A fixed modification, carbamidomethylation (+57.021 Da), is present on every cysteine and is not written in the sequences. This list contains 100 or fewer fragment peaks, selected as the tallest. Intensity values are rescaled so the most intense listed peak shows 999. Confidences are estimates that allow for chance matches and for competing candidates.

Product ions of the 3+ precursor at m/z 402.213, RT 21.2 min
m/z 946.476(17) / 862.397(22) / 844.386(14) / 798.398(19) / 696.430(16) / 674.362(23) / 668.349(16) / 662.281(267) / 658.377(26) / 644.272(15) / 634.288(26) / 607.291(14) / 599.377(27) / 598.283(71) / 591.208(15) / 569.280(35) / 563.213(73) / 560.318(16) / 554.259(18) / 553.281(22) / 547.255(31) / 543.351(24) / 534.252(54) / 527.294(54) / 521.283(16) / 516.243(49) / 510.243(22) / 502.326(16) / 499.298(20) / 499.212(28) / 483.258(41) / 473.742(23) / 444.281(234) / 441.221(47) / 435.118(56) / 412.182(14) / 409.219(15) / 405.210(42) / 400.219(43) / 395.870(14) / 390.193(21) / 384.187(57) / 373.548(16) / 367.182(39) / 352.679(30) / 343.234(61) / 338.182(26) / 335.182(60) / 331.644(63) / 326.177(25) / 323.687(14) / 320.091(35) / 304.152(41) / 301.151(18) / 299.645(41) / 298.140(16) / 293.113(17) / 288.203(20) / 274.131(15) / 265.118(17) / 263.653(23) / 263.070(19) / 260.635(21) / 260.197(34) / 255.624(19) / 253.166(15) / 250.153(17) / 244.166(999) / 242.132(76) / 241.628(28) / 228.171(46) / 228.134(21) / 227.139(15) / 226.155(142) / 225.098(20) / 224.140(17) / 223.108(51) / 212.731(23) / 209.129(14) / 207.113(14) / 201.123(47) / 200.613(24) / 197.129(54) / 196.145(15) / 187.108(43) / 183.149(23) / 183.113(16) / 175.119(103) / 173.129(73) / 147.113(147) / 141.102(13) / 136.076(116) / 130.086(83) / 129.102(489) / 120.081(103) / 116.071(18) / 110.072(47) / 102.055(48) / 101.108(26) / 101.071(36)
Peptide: VKGDM[+15.9949]DVTVPK
Estimated probability: 0.99
Modified residues: oxidation on M5; Molecular formula: C51H89N13O18S; Share of listed intensity explained: 62%; Bonds covered: 9 of 10; From protein: AHNAK nucleoprotein (Ahnak, E9Q616)
Marked peaks: 101.108 (imm. K), 129.102 (y(1)-H2O), 130.086 (y(1)-NH3), 147.113 (y(1)), 173.129 (VT-CO internal), 183.113 (VT-H2O internal), 197.129 (VP internal), 200.613 (b(4)²⁺), 201.123 (VT internal), 226.155 (y(2)-H2O), 227.139 (y(2)-NH3), 228.171 (b(2)), 244.166 (y(2)), 263.070 (DM[+15.9949] internal), 274.131 (b(5)²⁺), 301.151 (KGD internal), 320.091 (GDM[+15.9949] internal), 331.644 (b(6)²⁺), 343.234 (y(3)), 400.219 (b(4)), 435.118 (GDM[+15.9949]D internal), 444.281 (y(4)), 483.258 (b(5)-CH4SO), 521.283 (y(10)-CH4SO²⁺), 543.351 (y(5)), 547.255 (b(5)), 553.281 (y(10)²⁺), 598.283 (b(6)-CH4SO), 634.288 (a(6)), 644.272 (b(6)-H2O), 658.377 (y(6)), 662.281 (b(6)), 798.398 (b(8)-CH4SO), 844.386 (b(8)-H2O), 862.397 (b(8))
Likely co-fragmented peptide: QLYEVQHER/3 at m/z 401.20, with 175.119 (y(1)), 441.221 (y(3)), 534.252 (b(4)), 569.280 (y(4)), 668.349 (y(5))

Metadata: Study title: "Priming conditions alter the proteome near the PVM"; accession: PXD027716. Sample organism: Mus musculus. The study maps proteins near the Toxoplasma gondii parasitophorous vacuole membrane in infected mouse bone marrow-derived dendritic cells primed in different ways (unprimed, Pam3CSK4, IFN gamma, IFN gamma plus Pam3CSK4). Vacuole membrane regions or GBP2-positive vacuole regions were photo-biotinylated by AutoSTOMP, enriched and identified by label-free proteomics. Only one run is deposited here. Conditions of this sample: strain: T. gondii ME49 expressing GFP and luciferase; material: bone marrow-derived dendritic cells; treatment: Toxoplasma gondii infection; time: 2 h post-infection. The protease here was trypsin. Fragmentation was carried out by HCD, with Q Exactive HF as the instrument.